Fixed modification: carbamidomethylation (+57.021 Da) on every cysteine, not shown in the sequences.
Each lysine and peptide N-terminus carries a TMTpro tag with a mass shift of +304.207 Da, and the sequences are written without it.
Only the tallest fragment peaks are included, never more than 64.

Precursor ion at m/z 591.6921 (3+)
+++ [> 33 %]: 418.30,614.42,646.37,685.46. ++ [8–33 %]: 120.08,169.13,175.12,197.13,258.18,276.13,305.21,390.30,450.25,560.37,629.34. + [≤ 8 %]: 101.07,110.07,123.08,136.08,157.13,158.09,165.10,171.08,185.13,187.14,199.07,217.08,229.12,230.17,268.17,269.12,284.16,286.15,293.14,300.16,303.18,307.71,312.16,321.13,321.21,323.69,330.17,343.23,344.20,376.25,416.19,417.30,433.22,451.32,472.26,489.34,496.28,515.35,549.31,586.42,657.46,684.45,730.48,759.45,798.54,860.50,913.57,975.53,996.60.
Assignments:
175.12 → y_1 +R
303.18 → y_2 +Q
450.25 → y_3 +F
549.31 → y_4 +V
646.37 → y_5 +P
323.69 → y_5++
759.45 → y_6 +I
860.50 → y_7 +T
975.53 → y_8 +D
418.30 → b_1 +I
515.35 → b_2 +P
614.42 → b_3 +V
685.46 → b_4 +A
798.54 → b_5 +L
913.57 → b_6 +D
158.09 → y_1-NH3
286.15 → y_2-NH3
433.22 → y_3-NH3
629.34 → y_5-NH3
996.60 → b_7-H2O
390.30 → a_1
586.42 → a_3
657.46 → a_4
157.13 → internal AL-CO
169.13 → internal PV-CO
185.13 → internal AL
197.13 → internal PV
199.07 → internal DT-H2O
217.08 → internal DT
229.12 → internal LD
268.17 → internal PVA
276.13 → internal FQ
300.16 → internal ALD
312.16 → internal LDT-H2O
330.17 → internal LDT
344.20 → internal PVF
472.26 → internal PVFQ
496.28 → internal PVALD
101.07 → Imm-Q
120.08 → Imm-F
305.21 → tag ion
Assignment: IPVALDTIPVFQR [99%]
Chemical formula: C77[13C]7H138N18[15N]2O21
Matched intensity: 84%
Backbone bonds with an ion: 12 of 12
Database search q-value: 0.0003
Protein match: Neutral alpha-glucosidase C (GANC, Q8TET4)
Taxon: Homo sapiens
Residues the ladder does not order: none

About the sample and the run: The sample was taken from Homo sapiens. Conditions of this sample: strain: PC3; fraction: 18. Cleaved with trypsin. Spectra were recorded on Q Exactive using HCD fragmentation.